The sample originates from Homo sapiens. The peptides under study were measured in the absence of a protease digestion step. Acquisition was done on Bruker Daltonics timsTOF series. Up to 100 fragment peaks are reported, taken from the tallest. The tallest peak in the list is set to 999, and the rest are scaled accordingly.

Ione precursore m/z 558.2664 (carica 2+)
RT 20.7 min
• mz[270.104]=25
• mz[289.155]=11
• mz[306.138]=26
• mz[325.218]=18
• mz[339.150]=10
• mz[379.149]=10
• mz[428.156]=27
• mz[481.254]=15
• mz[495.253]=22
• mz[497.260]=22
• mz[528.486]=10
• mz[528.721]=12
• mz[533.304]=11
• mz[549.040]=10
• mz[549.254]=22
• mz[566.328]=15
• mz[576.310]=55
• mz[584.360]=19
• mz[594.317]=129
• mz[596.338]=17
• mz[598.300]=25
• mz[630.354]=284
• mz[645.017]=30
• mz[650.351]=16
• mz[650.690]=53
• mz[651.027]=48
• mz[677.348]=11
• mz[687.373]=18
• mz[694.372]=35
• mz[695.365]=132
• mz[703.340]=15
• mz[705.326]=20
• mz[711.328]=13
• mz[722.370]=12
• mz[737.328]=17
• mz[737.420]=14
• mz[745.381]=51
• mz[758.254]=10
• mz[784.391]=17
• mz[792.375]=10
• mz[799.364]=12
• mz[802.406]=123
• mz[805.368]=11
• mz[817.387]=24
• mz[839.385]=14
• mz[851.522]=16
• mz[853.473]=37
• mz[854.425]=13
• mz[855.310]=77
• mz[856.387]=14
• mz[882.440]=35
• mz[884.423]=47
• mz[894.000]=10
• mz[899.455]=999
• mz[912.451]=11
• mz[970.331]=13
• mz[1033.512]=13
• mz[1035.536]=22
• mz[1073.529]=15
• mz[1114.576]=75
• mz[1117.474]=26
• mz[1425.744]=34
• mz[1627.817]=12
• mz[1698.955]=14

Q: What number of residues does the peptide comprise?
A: The peptide is 10 residues long.

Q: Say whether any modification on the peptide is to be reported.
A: No, none.

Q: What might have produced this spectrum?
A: SEPGDPKVTW
Assignment confidence: 99%
Alternative assignments: nothing close

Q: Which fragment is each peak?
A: internal-PGD at 270.104 | y2 at 306.138 | internal-PKV at 325.218 | internal-PGDPK at 495.253 | y4 at 533.304 | p-H2O++ at 549.254 | internal-PGDPKV at 594.317 | y5 at 630.354 | b7 at 711.328 | y6 at 745.381 | y7-H2O at 784.391 | b8-H2O at 792.375 | y7 at 802.406 | y8-NH3 at 882.440 | y8 at 899.455